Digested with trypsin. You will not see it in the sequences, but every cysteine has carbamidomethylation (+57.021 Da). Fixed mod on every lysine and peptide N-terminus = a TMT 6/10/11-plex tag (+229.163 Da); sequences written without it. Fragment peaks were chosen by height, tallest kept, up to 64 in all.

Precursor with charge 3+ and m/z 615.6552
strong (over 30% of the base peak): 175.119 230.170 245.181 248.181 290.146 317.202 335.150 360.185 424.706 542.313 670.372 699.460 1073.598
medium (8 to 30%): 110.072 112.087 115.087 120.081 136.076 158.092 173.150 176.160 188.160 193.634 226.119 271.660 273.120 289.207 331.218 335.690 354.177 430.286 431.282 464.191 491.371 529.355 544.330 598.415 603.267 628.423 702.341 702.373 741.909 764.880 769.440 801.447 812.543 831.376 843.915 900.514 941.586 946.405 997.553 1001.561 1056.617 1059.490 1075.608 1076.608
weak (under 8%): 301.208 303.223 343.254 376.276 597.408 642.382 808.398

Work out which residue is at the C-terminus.
R = arginine.

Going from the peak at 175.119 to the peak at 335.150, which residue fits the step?
Delta = 160.031; match: cysteine (C) with carbamidomethylation (residue mass 160.031).

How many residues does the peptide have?
Residues: 13.

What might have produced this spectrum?
  SPQQVLDEVRECR | very high, 99%

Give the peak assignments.
230.17 whole tag
175.12 y1+
670.37 b4+
335.15 y2+
542.31 b3+
317.20 b1+
424.71 y6++
360.19 y5++
764.88 y12++
1059.49 y8-NH3+
946.41 y7-NH3+
354.18 internal-PQQ
289.21 a1+
997.55 b7+
112.09 R-NH3 immonium
158.09 y1-NH3+
769.44 b5+
603.27 y4-NH3+
464.19 y3+
831.38 y6-NH3+
702.34 y5-NH3+
642.38 a4+
Probable co-eluting peptide: TVVVAIEDR [z=2] - y2+ 290.15, b2+ 430.29, b3+ 529.36, b4+ 628.42, b5+ 699.46, y7+ 801.45, b6+ 812.54, y8+ 900.51, b7+ 941.59, b8+ 1056.62